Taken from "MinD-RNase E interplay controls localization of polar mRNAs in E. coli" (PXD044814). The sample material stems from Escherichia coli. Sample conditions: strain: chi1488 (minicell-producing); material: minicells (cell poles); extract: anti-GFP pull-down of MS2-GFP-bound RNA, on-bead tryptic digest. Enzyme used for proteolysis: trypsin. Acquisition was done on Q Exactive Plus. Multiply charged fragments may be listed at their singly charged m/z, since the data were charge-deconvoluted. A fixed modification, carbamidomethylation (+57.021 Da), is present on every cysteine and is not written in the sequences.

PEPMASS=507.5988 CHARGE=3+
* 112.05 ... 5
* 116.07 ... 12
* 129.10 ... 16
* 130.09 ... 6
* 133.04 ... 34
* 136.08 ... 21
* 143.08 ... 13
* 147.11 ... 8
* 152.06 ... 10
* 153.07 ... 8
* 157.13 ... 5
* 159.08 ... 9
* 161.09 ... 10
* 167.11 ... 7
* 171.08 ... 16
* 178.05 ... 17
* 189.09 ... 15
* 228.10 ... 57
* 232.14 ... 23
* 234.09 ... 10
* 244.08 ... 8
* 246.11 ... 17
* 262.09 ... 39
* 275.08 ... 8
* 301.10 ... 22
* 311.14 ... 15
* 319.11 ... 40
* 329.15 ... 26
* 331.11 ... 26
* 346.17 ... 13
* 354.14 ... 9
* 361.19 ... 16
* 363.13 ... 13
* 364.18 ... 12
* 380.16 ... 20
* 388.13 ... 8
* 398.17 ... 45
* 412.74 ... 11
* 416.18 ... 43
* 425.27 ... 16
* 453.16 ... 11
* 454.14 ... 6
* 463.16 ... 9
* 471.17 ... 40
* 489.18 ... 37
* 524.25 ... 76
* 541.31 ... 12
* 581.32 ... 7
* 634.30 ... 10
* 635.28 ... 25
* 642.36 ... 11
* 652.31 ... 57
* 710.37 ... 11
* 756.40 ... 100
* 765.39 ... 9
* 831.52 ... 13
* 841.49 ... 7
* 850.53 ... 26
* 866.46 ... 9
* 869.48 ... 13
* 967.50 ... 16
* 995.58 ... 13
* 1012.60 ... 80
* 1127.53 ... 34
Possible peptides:
1) ALRAETNIQYEGR	99%
Molecular formula: C64H105N21O22
Mass error: +0.2 ppm
Matched intensity: 32%
From protein: D-amino acid dehydrogenase (dadA, P0A6J7)
Residues: 121-133
Taxon: Escherichia coli
Observed mass: 1519.775 Da
Order taken from the database: A1-E5, G12-R13
Identified fragments:
  136.08 immonium Y
  157.13 a_2
  232.14 y_2
  361.19 y_3
  416.18 AETN internal
  524.25 y_4
  541.31 b_5
  634.30 y_5-H2O
  635.28 y_5-NH3
  642.36 b_6
  652.31 y_5
  756.40 b_7
  765.39 y_6
  841.49 a_8
  869.48 b_8